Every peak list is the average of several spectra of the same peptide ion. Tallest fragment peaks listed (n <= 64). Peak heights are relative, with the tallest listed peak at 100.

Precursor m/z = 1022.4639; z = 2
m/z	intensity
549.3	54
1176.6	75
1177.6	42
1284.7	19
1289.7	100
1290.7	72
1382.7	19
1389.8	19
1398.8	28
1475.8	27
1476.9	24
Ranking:
- TYS[Phospho]HSVLNDATLLC[Carbamidomethyl]QNK 40%
- T[Phospho]YSHSVLNDATLLC[Carbamidomethyl]QNK 30%
- TY[Phospho]SHSVLNDATLLC[Carbamidomethyl]QNK 15%
Fragment ions, assuming the first: y4 (549.3) | y10 (1176.6) | y11 (1289.7) | y13 (1475.8) | b12 (1382.7) | b12-H3PO4 (1284.7) | y10+i (1177.6) | y11+i (1290.7) | y13+i (1476.9)

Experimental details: The origin of the sample is Plasmodium falciparum. Precursor fragmentation: CID. Fragments were measured at unit resolution, so match them within 0.5 m/z.